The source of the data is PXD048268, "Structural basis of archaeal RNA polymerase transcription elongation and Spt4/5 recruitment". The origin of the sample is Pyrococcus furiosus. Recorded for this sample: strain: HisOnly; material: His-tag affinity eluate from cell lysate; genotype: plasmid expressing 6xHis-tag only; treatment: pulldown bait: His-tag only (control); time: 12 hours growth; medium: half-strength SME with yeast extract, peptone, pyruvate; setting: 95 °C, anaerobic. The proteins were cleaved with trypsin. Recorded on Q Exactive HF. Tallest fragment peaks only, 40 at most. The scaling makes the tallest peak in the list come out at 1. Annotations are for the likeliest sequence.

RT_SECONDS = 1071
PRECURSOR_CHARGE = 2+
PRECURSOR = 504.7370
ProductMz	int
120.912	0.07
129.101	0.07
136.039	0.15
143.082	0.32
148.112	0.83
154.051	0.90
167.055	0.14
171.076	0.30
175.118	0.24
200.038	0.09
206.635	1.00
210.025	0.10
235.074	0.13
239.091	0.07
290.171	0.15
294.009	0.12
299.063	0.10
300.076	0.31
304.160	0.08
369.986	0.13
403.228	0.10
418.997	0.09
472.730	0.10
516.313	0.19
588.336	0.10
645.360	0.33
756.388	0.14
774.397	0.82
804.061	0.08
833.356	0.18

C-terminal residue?
That is arginine (R).

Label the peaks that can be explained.
175.118: y1+
304.160: y2+
403.228: y3+
516.313: y4+
645.360: y5+
774.397: y6+
235.074: b2+
756.388: y6-H2O+
171.076: b2-CH4SO+

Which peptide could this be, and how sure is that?
1. SM[+15.9949]EELVER (prob. 0.99)

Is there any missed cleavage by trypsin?
Zero missed sites.